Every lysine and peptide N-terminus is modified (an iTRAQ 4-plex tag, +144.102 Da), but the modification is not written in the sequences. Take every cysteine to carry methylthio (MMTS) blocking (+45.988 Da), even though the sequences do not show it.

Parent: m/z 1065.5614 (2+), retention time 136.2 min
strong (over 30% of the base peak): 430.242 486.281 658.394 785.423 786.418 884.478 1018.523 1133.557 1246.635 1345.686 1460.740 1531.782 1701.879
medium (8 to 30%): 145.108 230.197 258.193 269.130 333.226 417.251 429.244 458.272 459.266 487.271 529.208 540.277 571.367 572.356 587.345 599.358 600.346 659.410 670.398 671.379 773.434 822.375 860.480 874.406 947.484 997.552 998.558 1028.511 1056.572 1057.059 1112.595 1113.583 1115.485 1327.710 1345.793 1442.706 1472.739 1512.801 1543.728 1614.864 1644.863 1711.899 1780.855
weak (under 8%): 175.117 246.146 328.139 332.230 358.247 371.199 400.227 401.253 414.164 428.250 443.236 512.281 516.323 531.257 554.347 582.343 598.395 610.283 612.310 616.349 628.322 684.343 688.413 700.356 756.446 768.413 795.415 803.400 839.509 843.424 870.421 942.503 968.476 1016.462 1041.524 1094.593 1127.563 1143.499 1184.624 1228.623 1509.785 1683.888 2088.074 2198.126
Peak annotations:
m/z 175.12: y1
m/z 230.20: a1
m/z 258.19: b1
m/z 400.23: y3-NH3
m/z 417.25: y3
m/z 486.28: b4
m/z 516.32: y4
m/z 582.34: b5-NH3
m/z 587.35: y5
m/z 599.36: b5
m/z 658.39: y6
m/z 670.40: b6
m/z 768.41: b7-NH3
m/z 785.42: b7
m/z 843.42: y8-NH3
m/z 947.48: y9
m/z 1018.52: y10
m/z 1056.57: p-H2O++
m/z 1057.06: p-NH3++
m/z 1094.59: b10-H2O
m/z 1112.60: b10
m/z 1133.56: y11
m/z 1228.62: y12-H2O
m/z 1246.64: y12
m/z 1327.71: y13-H2O
m/z 1345.69: y13
m/z 1442.71: y14-H2O
m/z 1460.74: y14
m/z 1472.74: b14
m/z 1531.78: y15
m/z 1644.86: y16
m/z 1683.89: y17-H2O
m/z 1701.88: y17
Putative IDs:
1) LGNGIADVLDASSDAAVIER: 99%
Calculated mass: 2129.1086 Da | Precursor mass error: -0.2 ppm | Explained intensity: 56% | Species: Acidithiobacillus ferrooxidans

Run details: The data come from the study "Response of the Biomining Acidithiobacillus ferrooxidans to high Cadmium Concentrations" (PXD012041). This one is from Acidithiobacillus ferrooxidans ATCC 53993. Sample details: strain: ATCC 53993; material: cells; itraq mix: control (114), adapted to 100 mM CdSO4 (115), 60 min shock in 75 mM CdSO4 (116). Cleaved with trypsin. Note that the instrument was TripleTOF 5600.